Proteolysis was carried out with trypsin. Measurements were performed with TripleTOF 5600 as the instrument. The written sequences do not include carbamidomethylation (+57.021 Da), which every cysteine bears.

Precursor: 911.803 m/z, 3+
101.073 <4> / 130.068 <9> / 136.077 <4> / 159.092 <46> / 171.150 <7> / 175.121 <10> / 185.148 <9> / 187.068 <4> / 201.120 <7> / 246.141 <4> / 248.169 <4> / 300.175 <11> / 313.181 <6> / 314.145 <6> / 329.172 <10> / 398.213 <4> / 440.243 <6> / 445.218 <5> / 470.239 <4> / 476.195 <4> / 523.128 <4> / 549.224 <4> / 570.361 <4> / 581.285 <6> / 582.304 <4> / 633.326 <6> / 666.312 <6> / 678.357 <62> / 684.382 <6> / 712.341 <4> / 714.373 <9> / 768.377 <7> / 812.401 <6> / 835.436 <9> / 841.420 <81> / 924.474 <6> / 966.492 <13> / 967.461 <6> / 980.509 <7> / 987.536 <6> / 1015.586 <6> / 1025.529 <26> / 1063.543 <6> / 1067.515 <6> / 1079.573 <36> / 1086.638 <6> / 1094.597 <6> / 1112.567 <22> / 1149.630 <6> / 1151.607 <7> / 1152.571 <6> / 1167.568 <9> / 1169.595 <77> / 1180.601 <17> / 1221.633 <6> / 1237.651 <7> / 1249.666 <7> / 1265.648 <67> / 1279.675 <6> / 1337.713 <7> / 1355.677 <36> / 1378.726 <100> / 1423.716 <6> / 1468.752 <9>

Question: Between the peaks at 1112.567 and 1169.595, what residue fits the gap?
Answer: Taking the difference yields 57.028, in agreement with glycine (G), residue mass 57.021.

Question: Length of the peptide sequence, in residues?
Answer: The peptide has 24 residues.

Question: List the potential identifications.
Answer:
* VVNTNAVHMLWIWGSLAYPFTSAR, probability 0.99

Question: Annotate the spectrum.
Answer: 136.077: imm Y; 159.092: imm W; 171.150: a2; 175.121: y1; 313.181: b3; 633.326: b11 2+; 678.357: y6; 835.436: b8; 841.420: y7; 966.492: b9; 1025.529: y9; 1079.573: b10; 1112.567: y10; 1151.607: y11-H2O; 1152.571: y11-NH3; 1169.595: y11; 1237.651: a11; 1265.648: b11; 1355.677: y12; 1378.726: b12; 1468.752: y13

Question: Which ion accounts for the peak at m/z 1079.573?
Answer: m/z 1079.573 is assigned as b10, that is, the first 10 residues (VVNTNAVHML), charge 1+.